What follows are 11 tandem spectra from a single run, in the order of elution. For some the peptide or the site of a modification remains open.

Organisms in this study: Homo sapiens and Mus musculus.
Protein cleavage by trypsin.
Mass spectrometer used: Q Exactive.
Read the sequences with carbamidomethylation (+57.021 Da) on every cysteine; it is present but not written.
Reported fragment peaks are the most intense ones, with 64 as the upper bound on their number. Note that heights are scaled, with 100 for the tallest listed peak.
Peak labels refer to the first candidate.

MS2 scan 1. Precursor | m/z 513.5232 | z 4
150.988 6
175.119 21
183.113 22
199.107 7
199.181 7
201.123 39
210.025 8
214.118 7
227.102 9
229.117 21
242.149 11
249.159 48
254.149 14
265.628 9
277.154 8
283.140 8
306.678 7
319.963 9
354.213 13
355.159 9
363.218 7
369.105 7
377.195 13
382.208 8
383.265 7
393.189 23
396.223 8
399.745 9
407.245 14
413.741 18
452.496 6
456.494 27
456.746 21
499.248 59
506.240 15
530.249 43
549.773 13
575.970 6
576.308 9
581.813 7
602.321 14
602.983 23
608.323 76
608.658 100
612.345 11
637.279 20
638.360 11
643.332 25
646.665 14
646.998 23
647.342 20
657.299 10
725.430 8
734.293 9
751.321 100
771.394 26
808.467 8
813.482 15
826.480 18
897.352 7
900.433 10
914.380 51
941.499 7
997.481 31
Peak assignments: y1 175.119, a2 201.123, b2 229.117, y4++ 265.628, int(PEQ) 355.159, y6-H2O++ 377.195, y3 393.189, y15++++ 456.494, y15++++ 13C 456.746, y8++ 499.248, y4 530.249, y9++ 549.773, y14+++ 575.970, y14+++ 13C 576.308, y15+++ 608.323, y15+++ 13C 608.658, int(PTREK) 612.345, y5 643.332, y16+++ 646.665, y16+++ 13C 646.998, int(PTREKL) 725.430, y6 771.394, y7 900.433, y8 997.481
Candidate: IDPTREKLTPEQLHSMR (confidence 99%)
Monoisotopic mass: 2050.0630 Da; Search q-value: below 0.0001; Protein: Cytochrome c oxidase assembly factor 3 homolog, mitochondrial (COA3, Q9Y2R0); Taxon: Homo sapiens; Neutral mass: 2050.064 Da
Probable second peptide in the scan: IYNMEMAR, 2+, precursor 514.24. Ions: b2 277.154, y4 506.240, y5 637.279, y6 751.321, y7 914.380

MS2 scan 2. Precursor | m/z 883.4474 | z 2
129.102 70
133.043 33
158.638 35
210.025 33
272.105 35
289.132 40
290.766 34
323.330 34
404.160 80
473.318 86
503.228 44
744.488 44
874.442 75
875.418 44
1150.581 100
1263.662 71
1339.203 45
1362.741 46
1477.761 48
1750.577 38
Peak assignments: y1-H2O 129.102, a1 133.043, b2-NH3 272.105, b2 289.132, b3 404.160, y4 473.318, b4 503.228, precursor-H2O++ 874.442, y10 1150.581, y11 1263.662, y12 1362.741, y13 1477.761
Candidate: CKDVLTGQEFDVRAK (confidence 90%)
Monoisotopic mass: 1764.8829 Da; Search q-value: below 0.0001; Neutral mass: 1764.880 Da

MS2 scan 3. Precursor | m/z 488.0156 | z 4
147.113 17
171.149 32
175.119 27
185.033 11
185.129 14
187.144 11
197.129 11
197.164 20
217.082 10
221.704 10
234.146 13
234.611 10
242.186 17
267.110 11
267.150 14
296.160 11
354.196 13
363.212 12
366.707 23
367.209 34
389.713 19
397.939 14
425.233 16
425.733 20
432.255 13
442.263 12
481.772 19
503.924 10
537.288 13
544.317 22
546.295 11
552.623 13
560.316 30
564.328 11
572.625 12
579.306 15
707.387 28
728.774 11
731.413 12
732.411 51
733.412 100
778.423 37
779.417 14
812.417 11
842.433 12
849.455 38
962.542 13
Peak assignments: a2 171.149, y1 175.119, y5++ 354.196, y6++ 389.713, y7++ 425.233, y3 432.255, b4 442.263, y8++ 481.772, y9-H2O++ 537.288, y9++ 546.295, y4 560.316, y5 707.387, y6 778.423, y7 849.455, y8 962.542
Candidate: VVKDLSSEELAAFQKER (confidence 99%)
Monoisotopic mass: 1948.0266 Da; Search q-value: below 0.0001; Protein: Large ribosomal subunit protein uL11m (MRPL11, Q9Y3B7); Taxon: Homo sapiens; Neutral mass: 1948.033 Da

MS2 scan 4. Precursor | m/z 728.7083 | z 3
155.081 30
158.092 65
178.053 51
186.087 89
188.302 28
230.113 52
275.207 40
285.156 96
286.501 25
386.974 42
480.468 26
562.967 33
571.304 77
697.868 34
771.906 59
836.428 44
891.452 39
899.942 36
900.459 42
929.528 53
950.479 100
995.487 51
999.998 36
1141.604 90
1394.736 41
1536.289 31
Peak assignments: int(GP) 155.081, a2 158.092, b2 186.087, int(TQ) 230.113, y2 275.207, b3 285.156, y9++ 571.304, y12++ 697.868, y15-NH3++ 891.452, y15++ 899.942, y7 929.528, y16++ 950.479, y9 1141.604, y12 1394.736
Candidate: NAVTQEFGPVPDTARYYKK (confidence 90%)
Monoisotopic mass: 2183.1011 Da; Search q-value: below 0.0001; Neutral mass: 2183.103 Da

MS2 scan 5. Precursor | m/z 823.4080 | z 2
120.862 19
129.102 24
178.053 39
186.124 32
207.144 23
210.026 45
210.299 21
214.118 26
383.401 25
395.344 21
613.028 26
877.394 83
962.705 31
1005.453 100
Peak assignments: y1-H2O 129.102, a2 186.124, b2 214.118, y8 877.394, y10 1005.453
Candidate: NVGTGLVGAPACGDVMK (confidence 60%); or other (confidence 40%)
Neutral mass: 1644.801 Da

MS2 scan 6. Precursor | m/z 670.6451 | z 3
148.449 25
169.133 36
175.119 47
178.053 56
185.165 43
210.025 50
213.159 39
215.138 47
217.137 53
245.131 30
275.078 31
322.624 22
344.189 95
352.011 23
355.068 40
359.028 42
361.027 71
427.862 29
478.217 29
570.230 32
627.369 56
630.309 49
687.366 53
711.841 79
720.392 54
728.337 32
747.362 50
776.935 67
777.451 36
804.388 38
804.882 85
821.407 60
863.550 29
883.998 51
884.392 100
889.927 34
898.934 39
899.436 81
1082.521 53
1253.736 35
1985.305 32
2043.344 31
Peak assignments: y1 175.119, a2 215.138, y5++ 344.189, b5-H2O 570.230, y10++ 630.309, y5 687.366, y11++ 711.841, y12++ 747.362, y13++ 804.388, y14++ 884.392
Candidate: EICNAYTELNDPMRQR (confidence 90%)
Monoisotopic mass: 2008.9095 Da; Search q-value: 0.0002; Protein: Lysine--tRNA ligase (KARS1, Q15046); Taxon: Homo sapiens; Neutral mass: 2008.913 Da

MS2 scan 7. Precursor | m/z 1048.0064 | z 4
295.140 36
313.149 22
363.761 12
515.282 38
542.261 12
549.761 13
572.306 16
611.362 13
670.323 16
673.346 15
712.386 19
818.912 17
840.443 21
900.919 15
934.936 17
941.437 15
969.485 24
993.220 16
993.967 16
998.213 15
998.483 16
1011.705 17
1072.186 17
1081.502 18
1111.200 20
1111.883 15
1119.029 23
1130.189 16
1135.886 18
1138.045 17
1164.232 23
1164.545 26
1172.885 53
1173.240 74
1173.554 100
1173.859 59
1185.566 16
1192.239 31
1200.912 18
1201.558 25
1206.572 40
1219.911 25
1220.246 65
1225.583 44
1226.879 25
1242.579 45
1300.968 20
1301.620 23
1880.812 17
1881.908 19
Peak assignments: int(PQS-H2O) 295.140, int(PQS) 313.149, y5 515.282, b9++ 549.761, y6 572.306, b12++ 670.323, y7 673.346, b6 712.386, b7 840.443, b8 969.485, b9-NH3 1081.502, b31+++ 1111.200, b20++ 1119.029, b32+++ 1130.189, b33+++ 1172.885, b10 1185.566, b34+++ 1206.572, b35+++ 1225.583, b11 1242.579, b17 1880.812
Candidate: LYQGHLQEESGPPPESMPKMPPRTPAEASSTGQTGPQSAL (confidence 90%)
Monoisotopic mass: 4187.9892 Da; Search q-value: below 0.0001; Protein: Small ribosomal subunit protein mS40 (MRPS18B, Q9Y676); Taxon: Homo sapiens; Neutral mass: 4187.996 Da

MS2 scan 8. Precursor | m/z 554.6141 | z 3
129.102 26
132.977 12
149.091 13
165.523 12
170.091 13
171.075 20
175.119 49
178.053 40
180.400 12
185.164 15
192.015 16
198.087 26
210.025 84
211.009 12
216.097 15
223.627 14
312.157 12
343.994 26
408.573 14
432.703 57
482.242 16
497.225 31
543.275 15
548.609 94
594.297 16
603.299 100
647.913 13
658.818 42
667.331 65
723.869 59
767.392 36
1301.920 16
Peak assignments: y1 175.119, b2-H2O 198.087, b2 216.097, y3++ 223.627, b3-NH3 312.157, y7++ 432.703, y8++ 497.225, precursor-H2O+++ 548.609, y10-H2O++ 594.297, y10++ 603.299, y11-NH3++ 658.818, y11++ 667.331, y12++ 723.869, y13++ 767.392
Candidate: QSLQVIESAMERDR (confidence 99%)
Monoisotopic mass: 1660.8203 Da; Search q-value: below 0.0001; Neutral mass: 1660.820 Da

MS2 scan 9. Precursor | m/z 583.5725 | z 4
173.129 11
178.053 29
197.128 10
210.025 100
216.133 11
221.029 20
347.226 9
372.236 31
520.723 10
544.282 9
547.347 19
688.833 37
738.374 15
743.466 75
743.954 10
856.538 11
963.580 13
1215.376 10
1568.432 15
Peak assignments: int(PV) 197.128, b2 216.133, y3 347.226, y7++ 372.236, b5 544.282, y5 547.347, b13++ 688.833, b14++ 738.374, y7 743.466, y8 856.538
Candidate: SKAAWEAGKFGNEVIPVTVTVK (confidence 90%)
Monoisotopic mass: 2330.2634 Da; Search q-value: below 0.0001; Protein: Acetyl-CoA acetyltransferase, mitochondrial (ACAT1, P24752); Taxon: Homo sapiens; Neutral mass: 2330.261 Da

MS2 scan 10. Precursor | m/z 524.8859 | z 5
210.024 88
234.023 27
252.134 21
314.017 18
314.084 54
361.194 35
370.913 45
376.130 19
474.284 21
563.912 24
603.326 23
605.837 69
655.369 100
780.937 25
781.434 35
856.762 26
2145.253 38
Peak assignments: int(PPG) 252.134, y2 361.194, y3 474.284, y4 603.326, b10++ 605.837, b11++ 655.369, b14++ 780.937, b14++ 13C 781.434
Candidate: KIVHDYRQGIVPPGLTENELWR (confidence 90%)
Monoisotopic mass: 2619.3922 Da; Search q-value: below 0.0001; Protein: Sideroflexin-1 (SFXN1, Q9H9B4); Taxon: Homo sapiens; Neutral mass: 2619.393 Da

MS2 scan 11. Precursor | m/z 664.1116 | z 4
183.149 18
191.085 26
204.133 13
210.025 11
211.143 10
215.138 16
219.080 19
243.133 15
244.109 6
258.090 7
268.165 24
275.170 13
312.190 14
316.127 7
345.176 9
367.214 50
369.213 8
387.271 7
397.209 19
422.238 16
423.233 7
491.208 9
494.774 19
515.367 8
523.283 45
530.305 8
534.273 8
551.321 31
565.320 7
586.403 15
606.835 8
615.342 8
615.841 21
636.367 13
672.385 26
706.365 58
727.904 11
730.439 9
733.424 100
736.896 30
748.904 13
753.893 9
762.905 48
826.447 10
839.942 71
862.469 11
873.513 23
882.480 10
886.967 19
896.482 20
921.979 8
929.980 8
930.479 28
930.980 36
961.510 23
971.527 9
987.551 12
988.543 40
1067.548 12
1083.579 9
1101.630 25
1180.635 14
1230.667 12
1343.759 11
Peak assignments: int(PL-CO) 183.149, y2 204.133, int(PL) 211.143, int(IT) 215.138, int(EI) 243.133, int(IPG) 268.165, y3 275.170, int(PIT) 312.190, b3 345.176, y7++ 367.214, int(EIPG) 397.209, y4 422.238, y5 523.283, y11++ 565.320, y6 636.367, b12++ 706.365, y7 733.424, b13-H2O++ 753.893, b13++ 762.905, b15++ 839.942, y8 862.469, b16++ 896.482
Candidate: KSEPPPLDRVYEIPGLEPITFAGK (confidence 90%)
Monoisotopic mass: 2652.4163 Da; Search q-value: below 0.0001; Protein: Large ribosomal subunit protein mL37 (MRPL37, Q9BZE1); Taxon: Homo sapiens; Neutral mass: 2652.417 Da